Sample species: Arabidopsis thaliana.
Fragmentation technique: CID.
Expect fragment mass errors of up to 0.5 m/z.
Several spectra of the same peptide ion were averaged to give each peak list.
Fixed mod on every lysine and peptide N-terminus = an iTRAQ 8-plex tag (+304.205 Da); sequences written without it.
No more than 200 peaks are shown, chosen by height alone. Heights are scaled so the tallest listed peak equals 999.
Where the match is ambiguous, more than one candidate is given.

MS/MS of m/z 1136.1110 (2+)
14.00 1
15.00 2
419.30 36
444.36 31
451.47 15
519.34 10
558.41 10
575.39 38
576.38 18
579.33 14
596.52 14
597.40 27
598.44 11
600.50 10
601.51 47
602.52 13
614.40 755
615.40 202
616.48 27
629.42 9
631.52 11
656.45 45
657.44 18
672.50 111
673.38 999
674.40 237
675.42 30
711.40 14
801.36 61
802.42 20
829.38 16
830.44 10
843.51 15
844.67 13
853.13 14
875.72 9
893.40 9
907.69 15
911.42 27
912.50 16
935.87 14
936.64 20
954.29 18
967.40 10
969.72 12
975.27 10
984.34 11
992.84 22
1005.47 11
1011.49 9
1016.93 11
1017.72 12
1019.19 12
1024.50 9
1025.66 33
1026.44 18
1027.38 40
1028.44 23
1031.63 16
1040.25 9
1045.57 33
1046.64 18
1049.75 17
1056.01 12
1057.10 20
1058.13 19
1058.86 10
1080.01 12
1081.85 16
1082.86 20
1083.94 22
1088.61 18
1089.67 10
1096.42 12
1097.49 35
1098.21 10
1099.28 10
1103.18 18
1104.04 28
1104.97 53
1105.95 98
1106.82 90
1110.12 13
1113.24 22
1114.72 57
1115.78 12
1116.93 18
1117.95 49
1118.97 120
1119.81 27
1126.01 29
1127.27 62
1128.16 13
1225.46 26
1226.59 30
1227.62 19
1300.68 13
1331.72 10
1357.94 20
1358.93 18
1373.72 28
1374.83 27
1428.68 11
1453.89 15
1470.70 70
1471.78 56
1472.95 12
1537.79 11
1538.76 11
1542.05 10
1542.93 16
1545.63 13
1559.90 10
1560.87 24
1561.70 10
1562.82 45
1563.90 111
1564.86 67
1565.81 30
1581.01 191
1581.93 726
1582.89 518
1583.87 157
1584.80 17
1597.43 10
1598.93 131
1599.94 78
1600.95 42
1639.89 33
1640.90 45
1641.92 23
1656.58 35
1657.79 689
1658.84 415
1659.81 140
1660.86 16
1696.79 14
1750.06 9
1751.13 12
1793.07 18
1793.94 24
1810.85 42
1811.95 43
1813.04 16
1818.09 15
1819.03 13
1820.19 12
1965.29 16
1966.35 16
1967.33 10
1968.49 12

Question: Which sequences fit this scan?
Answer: RPDQPFPTGQGGDGVGLLR [very high]

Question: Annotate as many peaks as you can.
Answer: 614.40: y6; 1373.72: y14; 1470.70: y15; 1598.93: y16; 1810.85: y18; 673.38: b3; 801.36: b4; 1045.57: b6; 1657.79: b13; 597.40: y6-NH3; 1793.94: y18-NH3; 656.45: b3-NH3; 1639.89: b13-H2O; 1640.90: b13-NH3; 1114.72: a7; 1127.27: precursor-H2O++; 598.44: y6-NH3 isotope; 615.40: y6 isotope; 657.44: b3-NH3 isotope; 674.40: b3 isotope; 802.42: b4 isotope; 1046.64: b6 isotope; 1374.83: y14 isotope; 1471.78: y15 isotope; 1599.94: y16 isotope; 1641.92: b13-NH3 isotope; 1658.84: b13 isotope; 1811.95: y18 isotope

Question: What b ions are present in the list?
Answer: b3, b4, b6 and b13.

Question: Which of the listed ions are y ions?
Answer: y6, y14, y15, y16 and y18.

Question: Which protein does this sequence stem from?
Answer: Coatomer subunit delta (At5g05010, Q93Y22), residues 359 to 377.

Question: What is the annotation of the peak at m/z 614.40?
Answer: That's y6 at m/z 614.40, in other words the last 6 residues (GVGLLR), charge 1+.